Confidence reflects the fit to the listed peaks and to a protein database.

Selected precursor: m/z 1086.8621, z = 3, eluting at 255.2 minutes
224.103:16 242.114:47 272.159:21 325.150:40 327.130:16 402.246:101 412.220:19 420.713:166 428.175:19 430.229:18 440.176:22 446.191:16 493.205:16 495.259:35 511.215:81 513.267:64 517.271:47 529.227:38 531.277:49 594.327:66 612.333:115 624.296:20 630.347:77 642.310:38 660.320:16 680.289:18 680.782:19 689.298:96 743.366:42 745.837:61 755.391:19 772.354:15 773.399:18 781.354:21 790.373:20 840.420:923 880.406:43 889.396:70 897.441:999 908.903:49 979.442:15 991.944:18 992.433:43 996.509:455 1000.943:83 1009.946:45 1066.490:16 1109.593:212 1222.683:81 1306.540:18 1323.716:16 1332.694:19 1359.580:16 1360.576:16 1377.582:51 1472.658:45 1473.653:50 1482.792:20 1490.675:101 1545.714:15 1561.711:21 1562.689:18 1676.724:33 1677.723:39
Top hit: VATGTTVC[+57.0215]NGGC[+57.0215]QAIADTGTTLIVGPPEDVQR
Chance of being right: 99%
Close rivals: nothing close
Molecular formula: C134H224N40O50S2
Theoretical neutral mass: 3257.5656 Da
Matched intensity: 77%
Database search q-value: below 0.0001
Source protein: Peptidase A1 domain-containing protein (TRIADDRAFT_36922, B3RK44)
Residues: 255-286
Order taken from the database: V1-T3, G4-T5, N9-Q13, T18-T20, P27-E28, V30-R32
Annotation:
402.25: y3
517.27: y4
743.37: y6
840.42: y7
420.71: y7^2
897.44: y8
996.51: y9
1109.59: y10
1222.68: y11
1323.72: y12
272.16: b3
430.23: b5
531.28: b6
630.35: b7
790.37: b8
1306.54: b13
1377.58: b14
1490.68: b15
1561.71: b16
1676.72: b17
880.41: y8-17
412.22: b5-18
513.27: b6-18
612.33: b7-18
772.35: b8-18
1359.58: b14-18
1360.58: b14-17
1472.66: b15-18
1473.65: b15-17
1677.72: b17 iso1

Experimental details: Sample: Trichoplax sp. H2. Recorded for this sample: material: whole animals. The sample was digested using trypsin. Instrument: Q Exactive, HCD.